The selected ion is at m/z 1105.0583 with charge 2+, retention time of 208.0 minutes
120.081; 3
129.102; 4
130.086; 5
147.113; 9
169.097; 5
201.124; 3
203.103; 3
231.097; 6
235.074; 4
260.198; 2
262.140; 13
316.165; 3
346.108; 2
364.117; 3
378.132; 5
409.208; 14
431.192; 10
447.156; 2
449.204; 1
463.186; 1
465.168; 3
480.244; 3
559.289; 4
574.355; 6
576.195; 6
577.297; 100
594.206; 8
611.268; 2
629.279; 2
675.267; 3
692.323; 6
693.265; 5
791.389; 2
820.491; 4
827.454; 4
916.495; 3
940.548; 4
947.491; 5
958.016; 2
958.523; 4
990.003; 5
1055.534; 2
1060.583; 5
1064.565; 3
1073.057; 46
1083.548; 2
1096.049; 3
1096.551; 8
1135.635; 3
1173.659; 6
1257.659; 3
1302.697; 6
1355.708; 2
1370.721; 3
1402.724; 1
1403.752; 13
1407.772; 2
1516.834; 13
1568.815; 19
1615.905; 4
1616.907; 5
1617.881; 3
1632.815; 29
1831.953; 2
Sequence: TEM(ox)SEVLTEILRVDPAFDK
Probability: 99%
Close rivals: none in contention
Modifications: oxidation on M3
Monoisotopic mass: 2208.0984 Da
Intensity explained: 88%
Taxon: Homo sapiens
Observed mass: 2208.102 Da
Order not shown by the fragments: T1-E2
Annotation:
120.081; 3 immonium F
129.102; 4 y1-H2O
130.086; 5 y1-NH3
147.113; 9 y1
169.097; 5 internal PA
201.124; 3 n/a
203.103; 3 a2
231.097; 6 b2
235.074; 4 internal M(ox)S
260.198; 2 n/a
262.140; 13 y2
316.165; 3 internal PAF
346.108; 2 internal EM(ox)S-H2O
364.117; 3 internal EM(ox)S
378.132; 5 b3
409.208; 14 y3
431.192; 10 internal DPAF
447.156; 2 b4-H2O
449.204; 1 n/a
463.186; 1 internal M(ox)SEV
465.168; 3 b4
480.244; 3 y4
559.289; 4 y5-H2O
574.355; 6 n/a
576.195; 6 b5-H2O
577.297; 100 y5
594.206; 8 b5
611.268; 2 n/a
629.279; 2 b6-CH4SO
675.267; 3 b6-H2O
692.323; 6 y6
693.265; 5 n/a
791.389; 2 y7
820.491; 4 n/a
827.454; 4 n/a
916.495; 3 y16^2
940.548; 4 n/a
947.491; 5 y8
958.016; 2 y17-CH4SO^2
958.523; 4 y17-CH4SO^2 M+1
990.003; 5 y17^2
1055.534; 2 n/a
1060.583; 5 y9
1064.565; 3 n/a
1073.057; 46 precursor-CH4SO^2
1083.548; 2 n/a
1096.049; 3 precursor-H2O^2
1096.551; 8 precursor-NH3^2
1135.635; 3 n/a
1173.659; 6 y10
1257.659; 3 n/a
1302.697; 6 y11
1355.708; 2 n/a
1370.721; 3 n/a
1402.724; 1 n/a
1403.752; 13 y12
1407.772; 2 n/a
1516.834; 13 y13
1568.815; 19 b14-CH4SO
1615.905; 4 y14
1616.907; 5 y14 M+1
1617.881; 3 n/a
1632.815; 29 b14
1831.953; 2 n/a

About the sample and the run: organism=Homo sapiens. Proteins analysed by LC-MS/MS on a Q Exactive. The protease used was trypsin. Fragmentation type: HCD.